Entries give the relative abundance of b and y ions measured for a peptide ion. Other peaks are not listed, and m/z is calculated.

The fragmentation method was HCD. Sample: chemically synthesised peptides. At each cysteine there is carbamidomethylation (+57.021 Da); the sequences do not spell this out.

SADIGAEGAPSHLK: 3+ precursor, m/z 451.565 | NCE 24
147.113 7 y1
159.076 59 b2
260.197 5 y2
274.103 51 b3
291.174 36 y5^2
326.692 2 y6^2
355.203 5 y7^2
387.187 5 b4
397.256 4 y3
419.725 9 y8^2
444.209 6 b5
455.243 8 y9^2
483.754 60 y10^2
484.288 4 y4
515.246 9 b6
540.296 25 y11^2
581.341 100 y5
597.809 57 y12^2
633.328 8 y13^2
644.289 1 b7
652.378 9 y6
701.310 13 b8
709.399 50 y7
838.442 22 y8
909.479 5 y9
966.500 26 y10

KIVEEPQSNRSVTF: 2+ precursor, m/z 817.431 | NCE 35
166.086 6 y1
242.186 11 b2
267.134 6 y2
341.255 10 b3
470.297 5 b4
518.265 5 y9^2
599.340 9 b5
609.336 3 y5
634.833 2 b11^2
684.367 2 b12^2
723.378 5 y6
810.410 11 y7
938.469 5 y8
1035.522 100 y9
1164.564 21 y10
1293.607 23 y11
1392.675 25 y12
1505.759 3 y13

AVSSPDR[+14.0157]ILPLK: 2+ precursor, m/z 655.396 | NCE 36
147.113 58 y1
171.113 55 b2
258.145 14 b3
260.197 22 y2
357.250 81 y3
483.311 6 y8^2
526.827 12 y9^2
570.343 19 y10^2
727.373 14 b7
753.535 17 y6
840.457 27 b8
953.541 94 b9
965.614 59 y8
1052.646 13 y9
1139.678 100 y10
1163.678 22 b11

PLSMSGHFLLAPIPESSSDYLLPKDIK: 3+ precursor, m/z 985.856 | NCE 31
147.113 12 y1
211.144 16 b2
260.197 31 y2
298.176 7 b3
355.668 6 b7^2
375.224 11 y3
429.202 21 b8^2
485.744 24 b9^2
503.319 2 y4
516.249 1 b5
542.286 22 b10^2
577.805 30 b11^2
596.335 1 y10^2
600.372 100 y5
626.331 21 b12^2
682.873 4 b13^2
683.367 9 y12^2
710.329 15 b7
713.456 24 y6
796.414 67 y14^2
826.540 13 y7
857.397 22 b8
901.483 6 y16^2
937.001 2 y17^2
970.482 28 b9
989.603 15 y8
1083.566 30 b10
1104.630 7 y9
1154.603 66 b11
1191.662 7 y10
1251.655 5 b12
1278.694 6 y11
1348.686 4 b25^2
1364.740 31 b13
1365.726 46 y12
1494.769 5 y13
1591.821 28 y14